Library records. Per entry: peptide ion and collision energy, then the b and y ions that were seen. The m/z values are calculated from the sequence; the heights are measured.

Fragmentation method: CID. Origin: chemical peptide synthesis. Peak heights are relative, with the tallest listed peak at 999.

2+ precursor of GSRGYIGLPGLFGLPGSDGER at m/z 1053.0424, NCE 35
361.183 260 y3
476.210 10 y4
521.247 10 b5
634.331 20 b6
691.352 30 b7
717.316 160 y7
804.436 150 b8
830.400 30 y8
887.422 80 y9
901.489 20 b9
958.510 30 b10
981.016 50 y19 2+
1024.532 40 y20 2+
1034.490 210 y10
1071.595 30 b11
1147.574 30 y11
1204.596 20 y12
1218.663 60 b12
1275.684 50 b13
1301.648 430 y13
1388.769 260 b14
1414.733 30 y14
1471.754 140 y15
1542.843 20 b16
1584.838 40 y16
1629.875 20 b17
1744.902 999 b18
1747.901 30 y17
1804.923 90 y18
1930.966 150 b20

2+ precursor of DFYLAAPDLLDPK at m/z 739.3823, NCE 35
244.166 100 y2
263.103 50 b2
359.193 90 y3
426.166 270 b3
472.277 20 y4
539.250 210 b4
585.361 10 y5
608.335 100 y11 2+
610.287 450 b5
681.324 679 b6
700.388 10 y6
797.440 999 y7
868.477 759 y8
939.515 599 y9
1006.488 30 b9
1052.599 160 y10
1119.572 150 b10
1215.662 30 y11
1234.599 170 b11

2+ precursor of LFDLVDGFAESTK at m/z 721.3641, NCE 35
261.160 62 b2
335.193 82 y3
341.674 21 y6 2+
376.187 268 b3
464.235 93 y4
477.232 31 y9 2+
489.271 206 b4
535.272 165 y5
588.339 258 b5
591.288 31 y11 2+
664.822 62 y12 2+
682.341 82 y6
703.366 474 b6
739.362 412 y7
760.388 10 b7
854.389 999 y8
907.456 82 b8
953.457 628 y9
978.493 72 b9
1066.542 144 y10
1107.536 93 b10
1181.568 474 y11
1194.568 21 b11
1295.615 31 b12
1328.637 21 y12